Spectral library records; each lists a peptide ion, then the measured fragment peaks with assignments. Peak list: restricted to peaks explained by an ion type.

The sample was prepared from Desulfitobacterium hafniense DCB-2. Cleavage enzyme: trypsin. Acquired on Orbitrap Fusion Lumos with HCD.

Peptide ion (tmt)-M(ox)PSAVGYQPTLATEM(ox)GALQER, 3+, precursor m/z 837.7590
101.072 : 11 <immonium Q> | 136.077 : 100 <immonium Y> | 158.094 : 6 <y1-NH3> | 171.114 : 15 <AV internal> | 175.120 : 26 <y1> | 181.099 : 35 <PT-H2O internal> | 193.099 : 31 <GY-CO internal> | 199.109 : 16 <PT internal> |
221.094 : 10 <GY internal> | 230.172 : 30 <cleaved tag> | 242.152 : 6 <LQ internal> | 292.131 : 9 <YQ internal> | 294.184 : 10 <PTL-H2O internal> | 304.164 : 9 <y2> | 312.194 : 8 <PTL internal> | 377.209 : 32 <b1> |
415.197 : 6 <y3-NH3> | 432.224 : 9 <y3> | 497.297 : 10 <b3-CH4SO> | 545.309 : 12 <y4> | 561.294 : 10 <b3> | 568.334 : 32 <b4-CH4SO> | 604.337 : 11 <a4> | 614.325 : 5 <b4-H2O> |
616.346 : 7 <y5> | 632.332 : 57 <b4> | 667.403 : 30 <b5-CH4SO> | 673.367 : 28 <y6> | 703.406 : 7 <a5> | 724.425 : 60 <b6-CH4SO> | 731.401 : 36 <b5> | 756.405 : 31 <y7-CH4SO> |
788.423 : 89 <b6> | 820.403 : 7 <y7> | 885.448 : 21 <y8-CH4SO> | 887.489 : 30 <b7-CH4SO> | 923.492 : 12 <a7> | 949.447 : 6 <y8> | 951.487 : 27 <b7> | 986.496 : 42 <y9-CH4SO> |
1015.548 : 31 <b8-CH4SO> | 1050.495 : 8 <y9> | 1057.534 : 52 <y10-CH4SO> | 1079.546 : 27 <b8> | 1121.532 : 9 <y10> | 1170.618 : 20 <y11-CH4SO> | 1271.664 : 9 <y12-CH4SO> | 1368.719 : 47 <y13-CH4SO> |
1432.717 : 6 <y13>
Confidence: 0.99

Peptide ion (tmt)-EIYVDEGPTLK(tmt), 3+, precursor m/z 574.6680
102.056 : 7 <immonium E> | 136.077 : 14 <immonium Y> | 155.083 : 6 <GP internal> | 169.062 : 1 <EG-H2O internal> | 171.114 : 14 <PT-CO internal> | 181.099 : 7 <PT-H2O internal> | 187.073 : 2 <EG internal> | 199.110 : 8 <PT internal> |
215.105 : 5 <VD internal> | 217.084 : 4 <DE-CO internal> | 230.172 : 22 <cleaved tag> | 238.121 : 7 <GPT-H2O internal> | 245.079 : 12 <DE internal> | 245.186 : 2 <y2++> | 256.132 : 6 <GPT internal> | 286.705 : 2 <y3-H2O++> |
302.101 : 3 <DEG internal> | 331.221 : 9 <a1> | 344.238 : 11 <y4++> | 359.217 : 41 <b1> | 359.253 : 2 <y1-NH3> | 376.280 : 100 <y1> | 378.170 : 2 <YVD internal> | 444.307 : 14 <a2> |
472.302 : 65 <b2> | 489.365 : 67 <y2> | 572.404 : 6 <y3-H2O> | 590.414 : 51 <y3> | 607.372 : 12 <a3> | 635.367 : 85 <b3> | 669.457 : 4 <y4-H2O> | 687.468 : 25 <y4> |
706.442 : 5 <a4> | 726.479 : 3 <y5-H2O> | 734.437 : 25 <b4> | 744.490 : 12 <y5> | 849.464 : 67 <b5> | 855.523 : 2 <y6-H2O> | 873.534 : 2 <y6> | 950.513 : 5 <a6> |
978.509 : 13 <b6> | 1017.520 : 3 <b7-H2O> | 1035.530 : 13 <b7>
Confidence: 0.99

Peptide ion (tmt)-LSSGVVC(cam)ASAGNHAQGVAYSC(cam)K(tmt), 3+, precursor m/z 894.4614
110.072 : 91 <immonium H> | 133.044 : 12 <immonium C(cam)> | 159.077 : 5 <AS internal> | 181.109 : 7 <HA-CO internal> | 209.104 : 13 <HA internal> | 224.116 : 7 <NH-CO internal> | 230.171 : 98 <cleaved tag> | 252.111 : 8 <NH internal> |
301.098 : 10 <C(cam)AS-H2O internal> | 309.132 : 6 <GNH internal> | 315.261 : 13 <a1> | 319.109 : 6 <C(cam)AS internal> | 343.257 : 23 <b1> | 376.278 : 23 <y1> | 430.290 : 14 <b2> | 517.322 : 14 <b3> |
536.310 : 28 <y2> | 574.344 : 57 <b4> | 623.342 : 44 <y3> | 645.417 : 32 <a5> | 673.412 : 100 <b5> | 735.374 : 6 <b13++> | 744.488 : 6 <a6> | 770.892 : 5 <b14++> |
772.481 : 69 <b6> | 786.406 : 35 <y4> | 857.443 : 41 <y5> | 904.518 : 15 <a7> | 932.511 : 31 <b7> | 956.511 : 10 <y6> | 975.551 : 6 <a8> | 1003.549 : 27 <b8> |
1013.533 : 20 <y7> | 1062.589 : 6 <a9> | 1072.574 : 8 <b9-H2O> | 1090.580 : 17 <b9> | 1124.568 : 11 <y8-NH3> | 1141.592 : 18 <y8> | 1143.610 : 6 <b10-H2O> | 1161.617 : 9 <b10> |
1212.629 : 11 <y9> | 1218.641 : 16 <b11> | 1304.687 : 7 <a12> | 1332.683 : 38 <b12>
Confidence: 0.99